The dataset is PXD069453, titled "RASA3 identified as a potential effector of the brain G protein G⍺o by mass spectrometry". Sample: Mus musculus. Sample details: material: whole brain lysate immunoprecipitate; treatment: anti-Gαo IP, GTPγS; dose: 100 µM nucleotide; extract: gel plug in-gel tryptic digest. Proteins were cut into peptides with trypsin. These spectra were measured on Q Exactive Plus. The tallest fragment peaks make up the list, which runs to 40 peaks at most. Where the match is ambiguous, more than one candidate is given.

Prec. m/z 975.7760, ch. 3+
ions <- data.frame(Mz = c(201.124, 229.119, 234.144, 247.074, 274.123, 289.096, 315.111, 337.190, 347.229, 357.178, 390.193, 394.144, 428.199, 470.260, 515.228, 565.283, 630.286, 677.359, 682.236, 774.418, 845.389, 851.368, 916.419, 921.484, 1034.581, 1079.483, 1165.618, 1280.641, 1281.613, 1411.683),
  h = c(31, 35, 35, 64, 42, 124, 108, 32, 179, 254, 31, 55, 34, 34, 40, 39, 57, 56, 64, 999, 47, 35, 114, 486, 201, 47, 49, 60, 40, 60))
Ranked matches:
#1 VEQLC(+57.02)SGAAYC(+57.02)QFMDMLFPGC(+57.02)ISLK: very high
Molecular formula: C127H197N31O38S5 | Share of listed intensity explained: 92% | From protein: Microtubule-associated protein RP/EB family member 2 (Mapre2, Q8R001) | Location: 77-101 | Organism: Mus musculus | Observed mass: 2924.306 Da | Stretches of unproven order: V1-E2, S6-A8, C11-F13, G20-I22, S23-K25
Assigned peaks:
- a2, 201.124
- b2, 229.119
- int. MD, 247.074
- int. LC(+57.02), 274.123
- int. C(+57.02)Q, 289.096
- int. PGC(+57.02), 315.111
- y3, 347.229
- b3, 357.178
- int. FMD, 394.144
- int. PGC(+57.02)I, 428.199
- b4, 470.260
- int. PGC(+57.02)IS, 515.228
- b5, 630.286
- y6, 677.359
- y7, 774.418
- b8, 845.389
- b9, 916.419
- y8, 921.484
- y9, 1034.581
- b10, 1079.483
- y10, 1165.618
- y11, 1280.641
- y12, 1411.683